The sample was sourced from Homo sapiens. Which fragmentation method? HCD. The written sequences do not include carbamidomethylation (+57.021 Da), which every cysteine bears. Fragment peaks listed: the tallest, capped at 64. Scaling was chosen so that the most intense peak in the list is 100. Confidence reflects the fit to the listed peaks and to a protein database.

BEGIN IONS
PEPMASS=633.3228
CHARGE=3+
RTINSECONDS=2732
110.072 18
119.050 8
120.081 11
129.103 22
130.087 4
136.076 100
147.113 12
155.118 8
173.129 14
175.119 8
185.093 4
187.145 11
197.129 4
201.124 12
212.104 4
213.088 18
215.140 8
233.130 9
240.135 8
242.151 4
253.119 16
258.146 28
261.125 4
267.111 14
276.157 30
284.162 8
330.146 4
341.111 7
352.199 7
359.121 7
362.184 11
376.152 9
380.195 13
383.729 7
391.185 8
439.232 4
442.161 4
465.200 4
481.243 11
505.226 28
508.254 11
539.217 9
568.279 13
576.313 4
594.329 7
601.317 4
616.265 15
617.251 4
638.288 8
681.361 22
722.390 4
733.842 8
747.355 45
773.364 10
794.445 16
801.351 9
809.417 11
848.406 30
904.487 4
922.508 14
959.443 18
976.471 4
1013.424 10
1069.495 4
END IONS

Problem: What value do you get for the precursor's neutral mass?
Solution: 1896.947 Da, where the mass equals 3 times (m/z − 1.00728).

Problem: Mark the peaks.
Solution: 147.113 (y1) | 276.157 (y2) | 391.185 (y3) | 505.226 (y4) | 253.119 (y4^2+) | 747.355 (y6) | 848.406 (y7) | 976.471 (y8) | 201.124 (b2) | 681.361 (b6) | 794.445 (b7) | 922.508 (b8) | 576.313 (b10^2+) | 129.103 (y1-H2O) | 130.087 (y1-NH3) | 258.146 (y2-H2O) | 616.265 (y5-H2O) | 617.251 (y5-NH3) | 959.443 (y8-NH3) | 733.842 (y12-NH3^2+) | 284.162 (b3-H2O) | 904.487 (b8-H2O) | 173.129 (a2) | 187.145 (internal TI-CO) | 197.129 (internal TI-H2O) | 215.140 (internal TI) | 242.151 (internal LQ) | 267.111 (internal HE) | 341.111 (internal END-H2O) | 352.199 (internal TIH) | 359.121 (internal END) | 362.184 (internal IHE-H2O) | 380.195 (internal IHE) | 439.232 (internal STIH) | 481.243 (internal TIHE) | 508.254 (internal HELQ) | 110.072 (immonium H)

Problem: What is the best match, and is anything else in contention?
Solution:
#1 LSTIHELQQTLENDEK: confident, 99%

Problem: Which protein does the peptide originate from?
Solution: THO complex subunit 7 (THOC7, Q6I9Y2), residues 171 to 186.

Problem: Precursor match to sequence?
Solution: Calculation gives m/z 633.3216, hence an error of +1.9 ppm.

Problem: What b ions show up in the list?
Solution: b2, b6, b7, b8 and b10.

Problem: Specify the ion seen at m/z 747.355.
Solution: The peak at m/z 747.355 is y6: the last 6 residues (LENDEK), charge 1+.